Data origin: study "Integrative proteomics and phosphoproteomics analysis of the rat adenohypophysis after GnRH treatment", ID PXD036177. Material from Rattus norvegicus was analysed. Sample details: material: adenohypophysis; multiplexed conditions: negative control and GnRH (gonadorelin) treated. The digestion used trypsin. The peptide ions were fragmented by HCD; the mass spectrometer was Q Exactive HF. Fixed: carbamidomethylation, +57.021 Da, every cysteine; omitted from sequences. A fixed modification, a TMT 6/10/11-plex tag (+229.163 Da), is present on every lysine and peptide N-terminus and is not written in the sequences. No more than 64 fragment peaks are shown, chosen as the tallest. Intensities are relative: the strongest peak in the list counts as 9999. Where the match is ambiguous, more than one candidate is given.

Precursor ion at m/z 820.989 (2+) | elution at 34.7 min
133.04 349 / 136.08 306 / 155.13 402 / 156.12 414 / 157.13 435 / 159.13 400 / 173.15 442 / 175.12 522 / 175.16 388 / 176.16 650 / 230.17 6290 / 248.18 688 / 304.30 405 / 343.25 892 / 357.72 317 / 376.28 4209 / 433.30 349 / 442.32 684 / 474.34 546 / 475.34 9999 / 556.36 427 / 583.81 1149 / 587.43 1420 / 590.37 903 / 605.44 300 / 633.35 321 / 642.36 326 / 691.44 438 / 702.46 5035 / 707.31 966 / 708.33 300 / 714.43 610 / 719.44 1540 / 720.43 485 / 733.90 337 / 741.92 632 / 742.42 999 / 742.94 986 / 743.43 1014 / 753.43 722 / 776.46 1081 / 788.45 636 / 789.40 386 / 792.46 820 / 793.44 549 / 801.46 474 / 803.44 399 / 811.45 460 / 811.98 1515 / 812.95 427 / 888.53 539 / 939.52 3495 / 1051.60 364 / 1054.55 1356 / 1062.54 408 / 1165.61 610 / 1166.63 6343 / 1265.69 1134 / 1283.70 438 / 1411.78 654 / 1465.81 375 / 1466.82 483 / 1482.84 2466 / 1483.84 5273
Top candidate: KDWYDVK (confidence 99%)
Molecular formula: C69[13C]12H124N13[15N]3O19
Theoretical neutral mass: 1639.9542 Da
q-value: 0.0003
Annotation: 136.08: immonium Y; 230.17: intact tag; 376.28: y1; 475.34: y2; 583.81: b5++; 587.43: b1; 590.37: y3; 633.35: b6++; 702.46: b2; 753.43: y4; 811.98: precursor-H2O++; 888.53: b3; 939.52: y5; 1051.60: b4; 1054.55: y6; 1166.63: b5; 1265.69: b6